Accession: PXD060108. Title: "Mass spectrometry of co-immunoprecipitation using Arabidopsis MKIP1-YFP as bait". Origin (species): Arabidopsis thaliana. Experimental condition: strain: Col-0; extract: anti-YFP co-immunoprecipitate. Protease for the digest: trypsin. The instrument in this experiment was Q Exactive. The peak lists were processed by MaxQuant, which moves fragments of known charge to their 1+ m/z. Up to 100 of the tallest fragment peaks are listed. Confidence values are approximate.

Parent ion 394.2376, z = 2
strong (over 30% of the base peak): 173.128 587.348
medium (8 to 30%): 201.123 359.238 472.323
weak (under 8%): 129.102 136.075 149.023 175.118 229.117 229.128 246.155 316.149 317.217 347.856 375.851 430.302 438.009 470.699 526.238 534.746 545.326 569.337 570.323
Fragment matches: 175.118 y1 +R; 246.155 y2 +A; 359.238 y3 +L; 472.323 y4 +I; 587.348 y5 +D; 201.123 b2 +SL; 316.149 b3 +D; 229.128 y2-17; 569.337 y5-18; 570.323 y5-17; 173.128 a2; 229.117 int(LD)
Assignment: SLDILAR - 0.50 or SLDLLAR - 0.50
The sequence fits with Ile and with Leu.